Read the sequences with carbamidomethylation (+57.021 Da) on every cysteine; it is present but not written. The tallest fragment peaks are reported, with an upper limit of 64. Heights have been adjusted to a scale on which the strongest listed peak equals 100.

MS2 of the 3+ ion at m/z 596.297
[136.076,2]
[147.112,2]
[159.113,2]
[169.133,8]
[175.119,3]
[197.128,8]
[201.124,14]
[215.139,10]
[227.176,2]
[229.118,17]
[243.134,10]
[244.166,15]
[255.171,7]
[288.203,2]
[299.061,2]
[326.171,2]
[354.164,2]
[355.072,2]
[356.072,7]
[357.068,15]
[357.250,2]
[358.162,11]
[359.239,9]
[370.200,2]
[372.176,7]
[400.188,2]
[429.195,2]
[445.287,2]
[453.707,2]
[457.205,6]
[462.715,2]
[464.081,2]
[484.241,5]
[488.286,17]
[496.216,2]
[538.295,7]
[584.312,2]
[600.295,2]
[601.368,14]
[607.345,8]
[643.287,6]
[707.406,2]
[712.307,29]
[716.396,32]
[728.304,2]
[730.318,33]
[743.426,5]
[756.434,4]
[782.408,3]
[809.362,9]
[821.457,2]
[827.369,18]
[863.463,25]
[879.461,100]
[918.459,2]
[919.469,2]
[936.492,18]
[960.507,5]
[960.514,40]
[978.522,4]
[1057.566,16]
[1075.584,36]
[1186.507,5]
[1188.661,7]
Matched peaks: 175.119 y1 | 288.203 y2 | 359.239 y3 | 488.286 y4 | 601.368 y5 | 716.396 y6 | 863.463 y7 | 960.514 y8 | 1057.566 y9 | 496.216 b5 | 643.287 b6 | 730.318 b7 | 827.369 b8 | 462.715 b9^2 | 1186.507 b11 | 712.307 b7-H2O | 809.362 b8-H2O | 453.707 b9-H2O^2 | 159.113 a2 | 201.124 int(DL-CO) | 215.139 int(LE-CO) | 229.118 int(DL) | 243.134 int(LE) | 358.162 int(DLE) | 457.205 int(PPFD)
Call: SVDHGFSPPFDLEALR
Probability correct: 0.99
Molecular formula: C81H119N21O25
Matched intensity: 52%
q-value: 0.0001
Neutral mass: 1785.869 Da
Residues the ladder does not order: S1-G5

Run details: Species listed for the study: Spodoptera frugiperda and Trichoplusia ni. The protease here was trypsin. Multiply charged fragments may be listed at their singly charged m/z, since the data were charge-deconvoluted.